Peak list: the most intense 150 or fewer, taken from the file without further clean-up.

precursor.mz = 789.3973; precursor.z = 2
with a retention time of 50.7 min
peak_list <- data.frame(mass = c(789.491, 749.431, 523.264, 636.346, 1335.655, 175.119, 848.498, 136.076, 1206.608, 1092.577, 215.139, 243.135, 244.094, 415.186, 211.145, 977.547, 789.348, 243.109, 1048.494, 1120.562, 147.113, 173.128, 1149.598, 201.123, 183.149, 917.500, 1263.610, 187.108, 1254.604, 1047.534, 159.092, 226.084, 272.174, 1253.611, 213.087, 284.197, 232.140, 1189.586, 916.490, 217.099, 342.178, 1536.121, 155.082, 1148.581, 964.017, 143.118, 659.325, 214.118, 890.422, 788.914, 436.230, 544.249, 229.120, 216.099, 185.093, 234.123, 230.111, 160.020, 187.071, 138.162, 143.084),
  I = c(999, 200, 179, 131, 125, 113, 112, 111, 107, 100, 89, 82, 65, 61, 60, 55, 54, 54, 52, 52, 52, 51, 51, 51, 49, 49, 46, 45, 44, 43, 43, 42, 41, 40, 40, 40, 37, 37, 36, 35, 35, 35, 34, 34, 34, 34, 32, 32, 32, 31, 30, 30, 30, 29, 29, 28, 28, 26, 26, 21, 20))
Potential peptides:
  IEENDEVLISGFGR (prob. 99%)
Formula: C68H108N18O25; Theoretical neutral mass: 1576.7733 Da; Precursor mass error: +4.3 ppm; Explained intensity: 39%; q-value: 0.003; Termini: one end was not made by the enzyme; Order taken from the database: I1-E2, G11-F12
Peak identities:
int IS-CO: 173.128
y1: 175.119
int IS: 201.123
a2: 215.139
int EN-CO: 216.099
int EN-H2O: 226.084
int EV: 229.120
y2: 232.140
b2: 243.135
int EN: 244.094
y4: 436.230
y5: 523.264
y6: 636.346
y12-H2O²⁺: 659.325
y7: 749.431
y8: 848.498
y9: 977.547
y10: 1092.577
y11-NH3: 1189.586
y11: 1206.608
y12: 1335.655

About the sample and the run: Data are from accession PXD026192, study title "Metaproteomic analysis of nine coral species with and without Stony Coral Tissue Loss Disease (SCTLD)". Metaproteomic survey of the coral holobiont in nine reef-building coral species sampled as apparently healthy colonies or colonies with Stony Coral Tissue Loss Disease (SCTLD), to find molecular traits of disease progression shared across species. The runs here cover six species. The sample: organism: Colpophyllia natans; material: coral nubbin (tissue with skeleton). The peptides come from proteins digested with trypsin. Tandem mass spectra were obtained on Orbitrap Fusion Lumos.